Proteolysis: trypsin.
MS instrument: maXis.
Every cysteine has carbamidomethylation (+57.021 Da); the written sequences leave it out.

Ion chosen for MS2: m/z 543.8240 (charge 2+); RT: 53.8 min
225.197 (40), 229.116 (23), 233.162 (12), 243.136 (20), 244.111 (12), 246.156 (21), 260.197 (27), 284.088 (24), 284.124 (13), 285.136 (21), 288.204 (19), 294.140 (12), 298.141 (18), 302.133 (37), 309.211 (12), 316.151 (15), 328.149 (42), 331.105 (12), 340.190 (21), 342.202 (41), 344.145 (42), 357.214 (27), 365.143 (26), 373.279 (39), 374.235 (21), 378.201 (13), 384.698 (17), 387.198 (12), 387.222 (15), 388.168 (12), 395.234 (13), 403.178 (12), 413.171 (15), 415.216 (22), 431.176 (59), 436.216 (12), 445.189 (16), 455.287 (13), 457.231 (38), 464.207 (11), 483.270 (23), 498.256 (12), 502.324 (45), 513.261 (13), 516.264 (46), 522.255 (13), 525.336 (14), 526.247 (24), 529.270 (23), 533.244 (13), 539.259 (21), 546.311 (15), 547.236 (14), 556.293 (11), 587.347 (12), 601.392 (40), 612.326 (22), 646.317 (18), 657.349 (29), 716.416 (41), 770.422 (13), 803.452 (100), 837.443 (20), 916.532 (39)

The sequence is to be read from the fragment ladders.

Precursor m/z 543.8240 at 2+ works out to 1085.633 Da neutral mass.

y series from the C-terminal end, starting value H2O + H+ (19.018):
y2 260.197: +241.179 = maybe K + L/I; order not shown
y3 373.279: +113.082 = L/I
y4 502.324: +129.045 = E
y5 601.392: +99.068 = V
y6 716.416: +115.024 = D
y7 803.452: +87.036 = S
y8 916.532: +113.080 = L/I
Last y -> MH+ (whole peptide): 170.11 = maybe A + V, or G + L/I; order not shown

Reading, N- to C-terminus: <gap 170.11>LSDVEL<gap 241.179> (unresolved stretches are given as masses). Leu and Ile weigh the same, so both are written L.

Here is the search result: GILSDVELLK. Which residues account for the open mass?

GI weighs 170.106, for the gap of 170.11.
LK weighs 241.179, for the gap of 241.179.
The whole peptide comes to 1085.633 Da, against 1085.633 measured.

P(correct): 0.99
Annotated peaks: 803.45 [y7], 431.18 [SDVE internal], 502.32 [y4], 344.15 [DVE internal], 342.20 [VEL internal], 716.42 [y6], 601.39 [y5], 916.53 [y8], 373.28 [y3], 457.23 [DVEL internal], 302.13 [SDV internal], 260.20 [y2], 415.22 [LSDV internal], 298.14 [LSD-H2O internal], 316.15 [LSD internal], 284.12 [SDV-H2O internal], 455.29 [VELL internal]